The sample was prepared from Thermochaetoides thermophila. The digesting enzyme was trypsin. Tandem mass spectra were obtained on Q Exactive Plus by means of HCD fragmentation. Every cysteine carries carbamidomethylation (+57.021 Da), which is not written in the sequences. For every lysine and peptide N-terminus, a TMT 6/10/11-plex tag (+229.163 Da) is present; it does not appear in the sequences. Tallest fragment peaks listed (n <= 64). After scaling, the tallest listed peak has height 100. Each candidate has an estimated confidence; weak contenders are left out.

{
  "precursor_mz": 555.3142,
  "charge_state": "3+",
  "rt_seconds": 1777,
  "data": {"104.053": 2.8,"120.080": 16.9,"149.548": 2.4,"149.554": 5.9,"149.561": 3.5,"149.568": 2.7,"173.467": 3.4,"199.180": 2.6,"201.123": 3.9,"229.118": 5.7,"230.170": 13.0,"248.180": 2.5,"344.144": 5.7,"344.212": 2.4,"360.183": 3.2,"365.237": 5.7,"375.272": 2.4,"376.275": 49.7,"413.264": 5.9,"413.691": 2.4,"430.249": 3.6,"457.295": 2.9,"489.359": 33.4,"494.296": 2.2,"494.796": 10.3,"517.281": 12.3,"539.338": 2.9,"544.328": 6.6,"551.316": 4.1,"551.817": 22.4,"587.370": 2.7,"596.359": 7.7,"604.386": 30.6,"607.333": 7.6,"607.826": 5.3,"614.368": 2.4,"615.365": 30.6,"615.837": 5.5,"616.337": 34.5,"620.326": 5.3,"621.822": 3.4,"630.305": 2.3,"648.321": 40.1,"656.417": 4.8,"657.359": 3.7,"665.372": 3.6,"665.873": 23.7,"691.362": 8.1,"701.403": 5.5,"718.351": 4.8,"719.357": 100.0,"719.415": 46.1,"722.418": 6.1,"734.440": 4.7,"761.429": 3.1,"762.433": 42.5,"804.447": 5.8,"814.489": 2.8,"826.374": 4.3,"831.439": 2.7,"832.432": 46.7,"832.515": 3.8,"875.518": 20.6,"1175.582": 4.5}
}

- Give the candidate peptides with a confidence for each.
  1. AESMAIIDDLK [99%]

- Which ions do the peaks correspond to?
  b5: 719.357
y1: 376.275
y4: 719.415
b4: 648.321
y2: 489.359
y3: 604.386
whole tag: 230.170
b3: 517.281
a5: 691.362
int(ID): 229.118
int(IDD): 344.144
y4-H2O: 701.403
a4: 620.326
b9: 1175.582
int(ID-CO): 201.123
b2: 430.249
immonium M: 104.053
y5-H2O: 814.489
b4-H2O: 630.305

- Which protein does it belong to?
  Uncharacterized protein (CTHT_0063810, G0SEH9, Chaetomium thermophilum), residues 97 to 107.

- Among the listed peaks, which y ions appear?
  y1, y2, y3 and y4.

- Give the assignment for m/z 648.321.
  Ion b4 is the peak at m/z 648.321: the first 4 residues (AESM), charge 1+.